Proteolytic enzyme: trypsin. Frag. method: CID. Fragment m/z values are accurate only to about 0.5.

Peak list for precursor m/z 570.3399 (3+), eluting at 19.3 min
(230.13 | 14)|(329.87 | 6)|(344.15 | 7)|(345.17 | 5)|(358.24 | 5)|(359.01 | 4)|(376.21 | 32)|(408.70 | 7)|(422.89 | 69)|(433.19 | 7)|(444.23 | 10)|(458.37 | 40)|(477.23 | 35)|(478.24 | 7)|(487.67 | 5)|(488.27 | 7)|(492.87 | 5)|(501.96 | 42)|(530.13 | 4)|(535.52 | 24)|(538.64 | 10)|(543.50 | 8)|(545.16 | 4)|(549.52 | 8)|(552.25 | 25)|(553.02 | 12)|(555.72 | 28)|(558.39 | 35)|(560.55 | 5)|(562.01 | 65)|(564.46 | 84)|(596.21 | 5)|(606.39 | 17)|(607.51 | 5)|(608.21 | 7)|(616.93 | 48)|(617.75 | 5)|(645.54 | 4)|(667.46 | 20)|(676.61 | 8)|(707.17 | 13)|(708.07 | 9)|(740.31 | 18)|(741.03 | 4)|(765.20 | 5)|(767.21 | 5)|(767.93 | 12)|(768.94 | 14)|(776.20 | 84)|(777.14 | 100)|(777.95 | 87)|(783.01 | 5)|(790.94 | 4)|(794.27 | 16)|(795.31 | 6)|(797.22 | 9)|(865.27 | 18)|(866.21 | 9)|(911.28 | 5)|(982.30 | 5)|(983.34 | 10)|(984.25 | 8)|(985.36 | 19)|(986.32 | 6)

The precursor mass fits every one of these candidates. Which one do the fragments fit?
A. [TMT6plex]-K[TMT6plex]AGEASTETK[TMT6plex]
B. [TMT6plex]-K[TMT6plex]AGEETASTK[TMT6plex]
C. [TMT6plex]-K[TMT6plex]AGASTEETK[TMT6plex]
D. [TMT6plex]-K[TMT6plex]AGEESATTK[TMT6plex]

A, i.e. [TMT6plex]-K[TMT6plex]AGEASTETK[TMT6plex]. Matching the b and y ions to the spectrum gives 16 for A, 12 for B, 10 for C and 11 for D.

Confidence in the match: very high
Assignments: prec-H2O+++ (564.46), b4++ (422.89), y9++ (562.01), b8++ (616.93), b6++ (501.96), b5++ (458.37), y2 (477.23), y1 (376.21), b7++ (552.25), b9++ (667.46), y6 (865.27), y3 (606.39), y5 (794.27), y4 (707.17), y6 13C (866.21), y2 13C (478.24), y6++ (433.19), y5 13C (795.31), y3 13C (607.51)